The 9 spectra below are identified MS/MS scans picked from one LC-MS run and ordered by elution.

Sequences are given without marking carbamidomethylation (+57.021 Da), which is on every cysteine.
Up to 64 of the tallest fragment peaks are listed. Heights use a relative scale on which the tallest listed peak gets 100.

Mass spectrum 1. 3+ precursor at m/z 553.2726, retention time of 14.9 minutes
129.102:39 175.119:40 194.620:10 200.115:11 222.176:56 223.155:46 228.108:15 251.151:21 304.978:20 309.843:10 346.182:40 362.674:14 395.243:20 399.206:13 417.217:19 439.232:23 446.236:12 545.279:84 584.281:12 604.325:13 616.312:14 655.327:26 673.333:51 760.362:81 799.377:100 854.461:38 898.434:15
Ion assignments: 175.119 y1; 346.182 y4; 362.674 b10-H2O 2+; 399.206 b5; 417.217 y5; 545.279 y7; 584.281 b8; 616.312 y8; 655.327 b9; 673.333 y9; 760.362 y10; 799.377 b11; 898.434 b12
Suggested sequence: RGGGAAGGASGVSGAGAAGGGR (0.99)
Modifications: none
Molecular formula: C63H108N28O25
Share of listed intensity explained: 60%
Observed mass: 1656.796 Da

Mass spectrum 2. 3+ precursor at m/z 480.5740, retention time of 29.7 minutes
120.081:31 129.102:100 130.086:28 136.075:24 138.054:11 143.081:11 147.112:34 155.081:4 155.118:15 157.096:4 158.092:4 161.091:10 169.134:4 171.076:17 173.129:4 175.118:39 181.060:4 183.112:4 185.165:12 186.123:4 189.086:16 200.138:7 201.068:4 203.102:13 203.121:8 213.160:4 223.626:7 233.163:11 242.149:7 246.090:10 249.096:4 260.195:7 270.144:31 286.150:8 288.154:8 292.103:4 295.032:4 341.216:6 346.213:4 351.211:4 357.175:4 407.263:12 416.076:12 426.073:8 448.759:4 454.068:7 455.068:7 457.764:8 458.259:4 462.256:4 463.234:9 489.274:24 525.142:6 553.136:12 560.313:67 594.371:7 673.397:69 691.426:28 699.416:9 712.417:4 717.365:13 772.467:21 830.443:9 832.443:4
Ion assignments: 129.102 y1-H2O; 130.086 y1-NH3; 147.112 y1; 246.090 b2; 341.216 y3; 346.213 y6 2+; 594.371 y5; 691.426 y6
Suggested sequence: MNLENM[+15.9949]PPRPPK (0.90)
Modifications: oxidation on M6
Molecular formula: C61H102N18O18S2
Share of listed intensity explained: 25%
Observed mass: 1438.700 Da

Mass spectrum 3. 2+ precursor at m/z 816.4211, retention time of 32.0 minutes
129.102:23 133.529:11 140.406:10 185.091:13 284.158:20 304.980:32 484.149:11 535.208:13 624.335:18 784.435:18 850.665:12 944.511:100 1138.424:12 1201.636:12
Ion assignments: 185.091 b2; 284.158 b3; 624.335 b6-CH4SO; 944.511 y10; 1201.636 y12
Suggested sequence: PSVM[+15.9949]EKPSAGSGILSR (0.90)
Modifications: oxidation on M4
Molecular formula: C68H118N20O24S
Share of listed intensity explained: 54%
Observed mass: 1630.828 Da

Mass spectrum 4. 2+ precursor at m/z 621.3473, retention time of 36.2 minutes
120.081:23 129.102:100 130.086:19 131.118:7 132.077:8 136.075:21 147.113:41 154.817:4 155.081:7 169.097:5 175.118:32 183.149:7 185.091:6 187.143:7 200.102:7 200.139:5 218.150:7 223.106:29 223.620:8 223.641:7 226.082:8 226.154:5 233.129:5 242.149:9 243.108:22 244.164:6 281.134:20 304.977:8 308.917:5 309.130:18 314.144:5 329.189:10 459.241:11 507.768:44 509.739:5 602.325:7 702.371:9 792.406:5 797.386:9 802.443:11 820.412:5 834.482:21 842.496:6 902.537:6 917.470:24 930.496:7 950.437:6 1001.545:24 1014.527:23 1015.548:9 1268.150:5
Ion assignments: 129.102 y1-H2O; 130.086 y1-NH3; 147.113 y1; 200.139 y2-H2O; 218.150 y2; 459.241 y8 2+; 507.768 y9 2+; 917.470 y8; 1014.527 y9
Suggested sequence: KVPPSLLCEAK (0.99)
Modifications: only the fixed ones
Molecular formula: C55H96N14O16S
Share of listed intensity explained: 38%
Observed mass: 1240.680 Da

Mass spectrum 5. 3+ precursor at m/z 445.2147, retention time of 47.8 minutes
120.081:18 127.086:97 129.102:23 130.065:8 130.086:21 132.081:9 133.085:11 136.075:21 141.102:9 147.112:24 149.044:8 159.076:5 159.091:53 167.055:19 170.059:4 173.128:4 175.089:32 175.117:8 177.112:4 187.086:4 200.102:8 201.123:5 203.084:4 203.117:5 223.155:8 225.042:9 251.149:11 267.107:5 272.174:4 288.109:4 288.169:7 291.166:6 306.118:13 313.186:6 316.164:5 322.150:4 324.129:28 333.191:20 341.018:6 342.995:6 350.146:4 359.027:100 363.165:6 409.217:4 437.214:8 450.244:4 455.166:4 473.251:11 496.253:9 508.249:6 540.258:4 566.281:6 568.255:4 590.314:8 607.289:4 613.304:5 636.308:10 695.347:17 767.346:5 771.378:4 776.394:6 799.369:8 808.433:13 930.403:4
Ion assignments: 129.102 y1-H2O; 130.086 y1-NH3; 136.075 imm. Y; 147.112 y1; 159.091 imm. W; 175.089 a2; 203.084 b2; 306.118 int GEH-H2O; 313.186 int LAQ; 316.164 y2-NH3; 324.129 int GEH; 333.191 y2; 363.165 int AQY; 437.214 int GEHL; 450.244 int HLAQ; 455.166 int MGEH; 473.251 y7 2+; 496.253 y3; 566.281 y9 2+; 607.289 y4-NH3; 695.347 y5; 808.433 y6
Suggested sequence: AMGEHLAQYWK (0.99)
Modifications: none
Molecular formula: C61H88N16O16S
Share of listed intensity explained: 42%
Observed mass: 1332.622 Da

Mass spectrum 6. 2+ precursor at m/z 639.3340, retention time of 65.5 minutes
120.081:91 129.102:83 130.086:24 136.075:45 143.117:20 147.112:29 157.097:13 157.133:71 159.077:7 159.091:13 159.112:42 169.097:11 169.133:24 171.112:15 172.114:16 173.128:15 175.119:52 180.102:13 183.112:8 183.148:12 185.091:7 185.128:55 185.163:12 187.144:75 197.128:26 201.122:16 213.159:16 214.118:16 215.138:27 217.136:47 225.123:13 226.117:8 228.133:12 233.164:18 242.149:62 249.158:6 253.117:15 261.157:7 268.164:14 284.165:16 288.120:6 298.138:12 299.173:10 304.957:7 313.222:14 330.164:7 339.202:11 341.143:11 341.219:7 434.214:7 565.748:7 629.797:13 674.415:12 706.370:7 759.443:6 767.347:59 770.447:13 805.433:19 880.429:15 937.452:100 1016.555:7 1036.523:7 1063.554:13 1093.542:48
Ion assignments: 120.081 imm. F; 157.133 a2; 175.119 y1; 185.128 b2; 214.118 int GVG; 228.133 int GLG; 242.149 b3; 313.222 a4; 341.219 b4; 434.214 y3; 767.347 y6; 880.429 y7; 937.452 y8; 1036.523 y9; 1093.542 y10
Suggested sequence: AIGVGLGFEMQR (0.99)
Modifications: none
Molecular formula: C56H92N16O16S
Share of listed intensity explained: 41%
Observed mass: 1276.653 Da

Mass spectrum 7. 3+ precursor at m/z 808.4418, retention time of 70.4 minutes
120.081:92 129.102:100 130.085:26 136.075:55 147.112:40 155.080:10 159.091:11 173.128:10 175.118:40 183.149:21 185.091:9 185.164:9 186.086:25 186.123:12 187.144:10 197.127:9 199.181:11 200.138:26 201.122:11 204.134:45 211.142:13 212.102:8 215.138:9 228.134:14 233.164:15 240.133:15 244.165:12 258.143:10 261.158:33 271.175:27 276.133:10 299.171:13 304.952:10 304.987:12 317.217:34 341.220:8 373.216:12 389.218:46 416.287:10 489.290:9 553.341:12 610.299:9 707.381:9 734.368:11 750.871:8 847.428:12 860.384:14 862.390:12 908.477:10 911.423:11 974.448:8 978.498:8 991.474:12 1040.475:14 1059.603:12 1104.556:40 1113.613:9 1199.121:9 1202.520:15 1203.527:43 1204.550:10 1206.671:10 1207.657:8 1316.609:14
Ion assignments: 120.081 imm. F; 129.102 y1-H2O; 130.085 y1-NH3; 147.112 y1; 186.123 y2-H2O; 204.134 y2; 240.133 b3-H2O; 258.143 b3; 276.133 int FAG; 317.217 y3; 389.218 int LFAG; 416.287 y4; 553.341 y5; 974.448 b9-NH3; 991.474 b9; 1059.603 y10; 1104.556 b10; 1206.671 y11
Suggested sequence: GSLPIHEEQLLFAGQHIHVLGK (0.90)
Modifications: none
Molecular formula: C111H175N31O30
Share of listed intensity explained: 44%
Observed mass: 2422.304 Da

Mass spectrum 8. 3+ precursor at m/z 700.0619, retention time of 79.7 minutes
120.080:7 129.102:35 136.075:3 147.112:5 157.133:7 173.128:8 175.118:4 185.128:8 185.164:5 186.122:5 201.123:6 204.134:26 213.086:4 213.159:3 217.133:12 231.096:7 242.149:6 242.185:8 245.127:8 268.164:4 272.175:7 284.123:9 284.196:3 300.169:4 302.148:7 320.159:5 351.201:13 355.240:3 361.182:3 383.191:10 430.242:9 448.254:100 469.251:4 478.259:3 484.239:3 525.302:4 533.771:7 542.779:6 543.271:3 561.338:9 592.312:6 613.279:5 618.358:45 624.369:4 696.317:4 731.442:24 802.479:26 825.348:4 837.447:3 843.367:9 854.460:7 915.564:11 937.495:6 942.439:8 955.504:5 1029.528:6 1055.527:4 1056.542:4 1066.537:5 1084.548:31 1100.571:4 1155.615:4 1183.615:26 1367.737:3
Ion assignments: 120.080 imm. F; 129.102 y1-H2O; 147.112 y1; 157.133 int IA-CO; 173.128 int VT-CO; 185.128 int IA; 185.164 int VI-CO; 186.122 y2-H2O; 201.123 int VT; 204.134 y2; 213.086 int TE-H2O; 213.159 int VI; 217.133 int PF-CO; 231.096 int TE; 242.149 int ALG; 242.185 b2; 245.127 int PF; 268.164 int LPG; 284.123 int PGE; 284.196 int VIA; 302.148 int PFG; 351.201 y3; 383.191 int PGEV; 430.242 y4-H2O; 448.254 y4; 469.251 b9-H2O 2+; 478.259 b9 2+; 484.239 int PGEVT; 525.302 b5; 533.771 b10-H2O 2+; 542.779 b10 2+; 561.338 y5; 592.312 b11 2+; 613.279 int PGEVTE; 618.358 y6; 624.369 b6; 731.442 y7; 802.479 y8; 854.460 b8; 915.564 y9; 937.495 b9-H2O; 955.504 b9; 1066.537 b10-H2O; 1084.548 b10; 1155.615 a11; 1183.615 b11; 1367.737 b13
Suggested sequence: KLPGEVTETEVIALGLPFGK (0.99)
Modifications: none
Molecular formula: C97H160N22O29
Share of listed intensity explained: 88%
Observed mass: 2097.164 Da

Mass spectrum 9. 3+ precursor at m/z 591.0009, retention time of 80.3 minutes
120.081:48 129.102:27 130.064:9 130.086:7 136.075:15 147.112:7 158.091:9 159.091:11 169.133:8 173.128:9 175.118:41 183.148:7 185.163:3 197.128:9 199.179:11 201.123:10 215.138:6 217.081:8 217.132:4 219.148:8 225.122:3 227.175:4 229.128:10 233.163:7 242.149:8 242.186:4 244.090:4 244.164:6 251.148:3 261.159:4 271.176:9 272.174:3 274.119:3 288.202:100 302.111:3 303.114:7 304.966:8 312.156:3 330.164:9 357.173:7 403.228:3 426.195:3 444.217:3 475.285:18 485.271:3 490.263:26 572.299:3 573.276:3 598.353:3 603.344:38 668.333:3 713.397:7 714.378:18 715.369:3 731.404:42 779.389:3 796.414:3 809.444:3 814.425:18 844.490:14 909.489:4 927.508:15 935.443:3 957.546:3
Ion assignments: 158.091 y1-NH3; 173.128 int LS-CO; 175.118 y1; 199.179 int LL-CO; 201.123 int LS; 217.081 int SE; 227.175 int LL; 242.149 int LQ; 242.186 b2; 244.090 int NE; 271.176 y2-NH3; 288.202 y2; 312.156 int ELS-H2O; 330.164 int ELS; 357.173 int NEL; 403.228 y3; 485.271 b4; 490.263 y4; 598.353 b5; 603.344 y5; 713.397 y6-H2O; 714.378 y6-NH3; 731.404 y6; 796.414 b7-H2O; 814.425 b7; 844.490 y7; 927.508 b8
Suggested sequence: LKNELSELLQLSDIR (0.99)
Modifications: none
Molecular formula: C77H135N21O26
Share of listed intensity explained: 60%
Observed mass: 1769.981 Da

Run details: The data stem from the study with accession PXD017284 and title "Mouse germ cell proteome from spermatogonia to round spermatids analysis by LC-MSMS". The analysed material came from Mus musculus. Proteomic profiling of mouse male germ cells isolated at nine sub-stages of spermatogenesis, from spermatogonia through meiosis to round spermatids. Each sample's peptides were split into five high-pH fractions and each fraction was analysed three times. Recorded for this sample: material: male germ cells; fraction: fraction 4. Digestion protease: trypsin. Spectra were recorded on Q Exactive HF using HCD fragmentation.